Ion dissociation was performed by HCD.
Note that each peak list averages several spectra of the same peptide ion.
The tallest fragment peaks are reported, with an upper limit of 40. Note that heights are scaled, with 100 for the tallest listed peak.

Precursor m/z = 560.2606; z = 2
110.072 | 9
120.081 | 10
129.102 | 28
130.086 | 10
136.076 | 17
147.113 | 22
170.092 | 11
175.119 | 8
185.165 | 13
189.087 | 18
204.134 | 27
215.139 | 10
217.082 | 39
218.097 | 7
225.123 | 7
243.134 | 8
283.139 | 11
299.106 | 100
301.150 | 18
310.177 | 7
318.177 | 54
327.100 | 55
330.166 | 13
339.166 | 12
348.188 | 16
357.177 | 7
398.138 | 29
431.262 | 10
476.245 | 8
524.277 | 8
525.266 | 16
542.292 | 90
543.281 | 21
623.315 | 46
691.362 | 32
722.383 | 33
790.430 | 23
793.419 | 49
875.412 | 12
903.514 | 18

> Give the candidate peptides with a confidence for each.
- M[Dioxidation]YAVFQSGGK, 99%

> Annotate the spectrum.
[(147.113, "y_1"), (204.134, "y_2"), (348.188, "y_4"), (476.245, "y_5"), (623.315, "y_6"), (722.383, "y_7"), (793.419, "y_8"), (327.100, "b_2"), (398.138, "b_3"), (129.102, "y_1-18"), (130.086, "y_1-17"), (299.106, "a_2"), (318.177, "AVF internal"), (120.081, "imm(F)"), (136.076, "imm(Y)")]

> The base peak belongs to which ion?
The m/z 299.106 peak is a_2, meaning the first 2 residues (MY), charge 1+, minus CO.

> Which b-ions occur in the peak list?
b2 and b3.